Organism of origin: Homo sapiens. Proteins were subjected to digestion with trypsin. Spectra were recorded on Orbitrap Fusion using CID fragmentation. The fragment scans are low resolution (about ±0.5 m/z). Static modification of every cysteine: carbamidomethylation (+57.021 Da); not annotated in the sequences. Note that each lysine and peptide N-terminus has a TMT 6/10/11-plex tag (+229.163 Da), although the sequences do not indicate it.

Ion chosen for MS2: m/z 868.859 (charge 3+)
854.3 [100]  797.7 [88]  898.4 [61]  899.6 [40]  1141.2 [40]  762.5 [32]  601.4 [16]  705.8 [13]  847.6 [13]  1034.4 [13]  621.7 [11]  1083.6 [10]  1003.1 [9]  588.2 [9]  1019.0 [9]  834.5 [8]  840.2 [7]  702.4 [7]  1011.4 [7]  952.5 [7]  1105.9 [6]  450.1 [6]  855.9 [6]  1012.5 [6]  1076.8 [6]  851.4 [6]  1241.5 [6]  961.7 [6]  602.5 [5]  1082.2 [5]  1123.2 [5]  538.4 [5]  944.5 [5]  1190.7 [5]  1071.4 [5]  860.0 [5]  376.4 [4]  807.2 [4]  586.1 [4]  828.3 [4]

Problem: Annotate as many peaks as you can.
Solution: y1 at 376.4; b6^2 at 586.1; y3 at 601.4; y3 isotope at 602.5; b7^2 at 621.7; b9^2 at 705.8; b11^2 at 797.7; b12^2 at 854.3; y6 at 898.4; b4 at 944.5; b7 at 1241.5

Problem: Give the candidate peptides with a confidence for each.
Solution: DKLEPEAPALALPVTPQK
Conf.: confident, 99%